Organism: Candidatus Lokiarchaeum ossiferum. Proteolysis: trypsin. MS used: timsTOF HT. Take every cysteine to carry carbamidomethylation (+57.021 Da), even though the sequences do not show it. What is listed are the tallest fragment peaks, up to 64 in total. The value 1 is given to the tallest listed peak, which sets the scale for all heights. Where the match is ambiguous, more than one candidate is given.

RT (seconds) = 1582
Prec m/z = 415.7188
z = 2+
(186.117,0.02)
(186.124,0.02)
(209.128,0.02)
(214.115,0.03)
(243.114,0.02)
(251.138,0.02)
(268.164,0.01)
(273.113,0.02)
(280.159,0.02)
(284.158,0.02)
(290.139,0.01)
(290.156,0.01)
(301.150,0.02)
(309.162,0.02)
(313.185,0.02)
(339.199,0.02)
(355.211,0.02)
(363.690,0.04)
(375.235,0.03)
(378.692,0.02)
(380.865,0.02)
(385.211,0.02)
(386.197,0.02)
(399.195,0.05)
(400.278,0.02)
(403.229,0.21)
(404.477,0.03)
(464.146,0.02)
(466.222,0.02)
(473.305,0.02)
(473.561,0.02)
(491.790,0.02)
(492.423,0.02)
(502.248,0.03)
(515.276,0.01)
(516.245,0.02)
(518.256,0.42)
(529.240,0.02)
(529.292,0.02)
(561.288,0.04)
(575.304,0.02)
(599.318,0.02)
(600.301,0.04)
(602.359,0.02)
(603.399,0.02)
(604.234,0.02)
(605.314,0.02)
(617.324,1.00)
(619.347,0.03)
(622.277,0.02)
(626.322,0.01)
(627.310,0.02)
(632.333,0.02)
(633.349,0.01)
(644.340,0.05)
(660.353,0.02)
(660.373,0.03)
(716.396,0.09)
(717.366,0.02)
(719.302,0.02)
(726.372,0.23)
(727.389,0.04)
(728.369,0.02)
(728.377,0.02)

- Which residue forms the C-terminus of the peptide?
  Arginine, symbol R.

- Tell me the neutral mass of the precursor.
  Applying (m/z − 1.00728) × 2 yields 829.423 Da.

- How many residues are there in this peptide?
  7 residues long.

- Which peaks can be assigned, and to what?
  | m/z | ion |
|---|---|
| 403.229 | y3 |
| 518.256 | y4 |
| 617.324 | y5 |
| 309.162 | y5^2+ |
| 716.396 | y6 |
| 214.115 | b2 |
| 313.185 | b3 |
| 386.197 | y3-NH3 |
| 599.318 | y5-H2O |
| 600.301 | y5-NH3 |
| 186.124 | a2 |

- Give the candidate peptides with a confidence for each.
  NVVDLDR
Assignment confidence: probable

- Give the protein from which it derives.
  Thermosome subunit alpha (NEF87_003649, A0ABY6HV21), residues 193 to 199.